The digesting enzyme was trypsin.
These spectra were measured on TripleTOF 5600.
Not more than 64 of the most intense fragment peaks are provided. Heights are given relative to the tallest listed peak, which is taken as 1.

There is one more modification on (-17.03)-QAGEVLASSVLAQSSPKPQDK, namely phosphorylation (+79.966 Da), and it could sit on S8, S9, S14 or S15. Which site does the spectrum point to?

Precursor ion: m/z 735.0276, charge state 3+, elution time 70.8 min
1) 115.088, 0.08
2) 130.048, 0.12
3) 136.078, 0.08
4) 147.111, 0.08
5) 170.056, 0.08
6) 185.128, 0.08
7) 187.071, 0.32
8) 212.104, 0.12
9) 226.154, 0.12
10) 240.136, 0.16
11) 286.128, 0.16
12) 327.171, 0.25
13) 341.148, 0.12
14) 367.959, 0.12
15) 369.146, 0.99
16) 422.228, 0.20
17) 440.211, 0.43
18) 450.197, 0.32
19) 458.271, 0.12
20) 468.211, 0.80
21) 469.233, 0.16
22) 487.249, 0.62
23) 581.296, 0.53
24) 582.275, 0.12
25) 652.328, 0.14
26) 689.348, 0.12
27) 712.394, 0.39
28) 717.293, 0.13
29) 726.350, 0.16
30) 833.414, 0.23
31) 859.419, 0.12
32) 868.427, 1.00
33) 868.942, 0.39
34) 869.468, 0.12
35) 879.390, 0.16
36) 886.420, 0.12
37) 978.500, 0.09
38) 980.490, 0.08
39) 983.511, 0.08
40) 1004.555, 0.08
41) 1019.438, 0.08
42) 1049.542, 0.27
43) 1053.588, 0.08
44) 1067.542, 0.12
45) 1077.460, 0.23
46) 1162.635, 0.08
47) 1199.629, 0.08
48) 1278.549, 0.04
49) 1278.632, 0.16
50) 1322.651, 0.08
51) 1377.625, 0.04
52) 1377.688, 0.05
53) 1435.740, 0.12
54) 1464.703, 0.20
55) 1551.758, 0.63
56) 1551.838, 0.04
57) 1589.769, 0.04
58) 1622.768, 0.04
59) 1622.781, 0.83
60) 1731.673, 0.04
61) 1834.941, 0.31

The modified residue is S15: (-17.03)-QAGEVLASSVLAQSS(+79.97)PKPQDK. Putting the modification on S15 matches y7++ at 440.211 and y7+ at 879.390; putting it on S14 does not. When tested against y7++ at 440.211, y7+ at 879.390 and y11+ at 1278.632, the placement at S15 holds and the placement at S9 does not. The ion evidence from y7++ at 440.211, y7+ at 879.390 and y13+ at 1464.703 matches a modified S15 and not a modification on S8.

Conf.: 95%
Assigned peaks: y1+ = 147.111, y4+ = 487.249, y6+ = 712.394, y7+ = 879.390, y7++ = 440.211, y11+ = 1278.632, y12+ = 1377.688, y12++ = 689.348, y13+ = 1464.703, y14+ = 1551.758, y15+ = 1622.781, y16++ = 868.427, y17+ = 1834.941, b4+ = 369.146, b5+ = 468.211, b6+ = 581.296, b7+ = 652.328, y4-H2O+ = 469.233, y9-NH3+ = 1077.460, y10-H3PO4+ = 1067.542, y16-H2O++ = 859.419, b5-H2O+ = 450.197, a3+ = 212.104, a4+ = 341.148, internal-LA = 185.128, internal-GE = 187.071, internal-PK = 226.154